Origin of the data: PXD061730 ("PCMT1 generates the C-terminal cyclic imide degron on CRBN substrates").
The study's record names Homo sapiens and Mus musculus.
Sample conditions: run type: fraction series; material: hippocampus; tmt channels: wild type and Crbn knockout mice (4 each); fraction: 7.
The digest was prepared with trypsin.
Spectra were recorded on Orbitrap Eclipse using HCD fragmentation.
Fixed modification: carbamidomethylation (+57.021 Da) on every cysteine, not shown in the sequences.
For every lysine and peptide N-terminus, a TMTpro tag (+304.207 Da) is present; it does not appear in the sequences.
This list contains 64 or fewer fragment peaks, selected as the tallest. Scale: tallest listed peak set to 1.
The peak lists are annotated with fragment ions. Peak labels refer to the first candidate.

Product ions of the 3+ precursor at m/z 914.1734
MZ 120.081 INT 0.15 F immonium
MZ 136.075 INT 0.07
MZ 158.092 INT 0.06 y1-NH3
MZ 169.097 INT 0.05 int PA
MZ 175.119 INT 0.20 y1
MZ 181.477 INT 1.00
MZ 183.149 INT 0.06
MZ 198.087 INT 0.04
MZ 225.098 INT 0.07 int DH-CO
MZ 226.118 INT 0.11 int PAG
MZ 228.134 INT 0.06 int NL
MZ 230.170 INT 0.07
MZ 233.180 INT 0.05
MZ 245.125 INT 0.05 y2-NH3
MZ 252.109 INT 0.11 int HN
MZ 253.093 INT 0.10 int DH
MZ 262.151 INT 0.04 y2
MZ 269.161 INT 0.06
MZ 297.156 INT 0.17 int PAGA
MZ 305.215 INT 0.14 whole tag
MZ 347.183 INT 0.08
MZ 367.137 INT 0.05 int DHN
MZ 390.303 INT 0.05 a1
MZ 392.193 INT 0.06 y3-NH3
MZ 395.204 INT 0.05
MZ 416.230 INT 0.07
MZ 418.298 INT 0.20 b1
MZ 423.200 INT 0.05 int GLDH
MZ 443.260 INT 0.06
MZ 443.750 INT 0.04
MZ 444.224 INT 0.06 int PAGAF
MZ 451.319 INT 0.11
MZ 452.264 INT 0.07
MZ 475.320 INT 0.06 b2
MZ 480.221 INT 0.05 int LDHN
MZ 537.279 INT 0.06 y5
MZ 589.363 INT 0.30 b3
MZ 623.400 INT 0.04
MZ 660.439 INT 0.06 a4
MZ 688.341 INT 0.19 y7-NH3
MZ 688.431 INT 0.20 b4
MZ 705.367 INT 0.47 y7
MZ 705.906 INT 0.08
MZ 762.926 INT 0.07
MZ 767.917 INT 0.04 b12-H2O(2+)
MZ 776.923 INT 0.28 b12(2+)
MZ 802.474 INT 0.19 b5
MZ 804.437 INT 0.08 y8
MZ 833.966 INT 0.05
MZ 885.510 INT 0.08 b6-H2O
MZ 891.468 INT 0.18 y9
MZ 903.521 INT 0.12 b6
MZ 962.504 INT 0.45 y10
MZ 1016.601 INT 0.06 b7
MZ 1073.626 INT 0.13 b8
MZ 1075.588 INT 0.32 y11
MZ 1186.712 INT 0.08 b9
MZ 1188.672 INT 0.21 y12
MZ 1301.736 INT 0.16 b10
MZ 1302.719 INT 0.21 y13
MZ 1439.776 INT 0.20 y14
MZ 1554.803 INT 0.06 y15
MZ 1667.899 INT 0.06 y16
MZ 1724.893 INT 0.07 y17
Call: LGNVNTLGLDHNLLASVPAGAFSR (near certain, 99%)
Modifications: only the fixed ones; Chemical formula: C115[13C]7H199N33[15N]2O36; Calculated monoisotopic mass: 2739.4993 Da; Mass error: -0.3 ppm; Intensity explained: 75%; Order not shown by the fragments: P18-A19, G20-F22